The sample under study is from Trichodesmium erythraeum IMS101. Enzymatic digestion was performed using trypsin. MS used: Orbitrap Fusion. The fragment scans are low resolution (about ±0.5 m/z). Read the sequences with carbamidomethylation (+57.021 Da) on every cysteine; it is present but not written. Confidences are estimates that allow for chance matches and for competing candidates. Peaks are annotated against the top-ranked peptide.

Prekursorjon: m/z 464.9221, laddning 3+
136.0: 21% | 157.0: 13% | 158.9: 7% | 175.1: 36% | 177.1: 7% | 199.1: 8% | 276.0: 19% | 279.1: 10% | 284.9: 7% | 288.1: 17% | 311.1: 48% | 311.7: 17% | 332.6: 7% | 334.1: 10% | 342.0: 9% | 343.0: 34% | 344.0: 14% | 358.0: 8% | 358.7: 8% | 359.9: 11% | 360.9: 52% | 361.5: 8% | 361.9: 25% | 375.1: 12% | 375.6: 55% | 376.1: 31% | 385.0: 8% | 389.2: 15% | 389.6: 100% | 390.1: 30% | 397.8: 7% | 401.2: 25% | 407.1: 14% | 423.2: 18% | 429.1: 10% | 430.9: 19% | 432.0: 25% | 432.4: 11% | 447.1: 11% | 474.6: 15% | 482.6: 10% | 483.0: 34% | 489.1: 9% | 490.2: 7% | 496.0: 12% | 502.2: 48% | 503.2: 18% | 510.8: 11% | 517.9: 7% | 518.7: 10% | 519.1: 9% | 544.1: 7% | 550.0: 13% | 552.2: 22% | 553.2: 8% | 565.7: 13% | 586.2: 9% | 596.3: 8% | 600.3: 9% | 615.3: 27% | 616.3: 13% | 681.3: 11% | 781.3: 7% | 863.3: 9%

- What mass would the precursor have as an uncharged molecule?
  It is 1391.744 Da, since (m/z − 1.00728) × 3 gives that value.

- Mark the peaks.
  [(157.0, "y1-H2O"), (175.1, "y1"), (288.1, "y2"), (334.1, "a3"), (389.2, "y3"), (389.6, "b7++"), (423.2, "y7++"), (544.1, "b10-H2O++"), (616.3, "y5")]

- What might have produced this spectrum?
  M[+15.9949]VDVSTKVQTIR, very high

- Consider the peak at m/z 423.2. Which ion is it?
  That's y7++ at m/z 423.2, in other words the last 7 residues (TKVQTIR), charge 2+.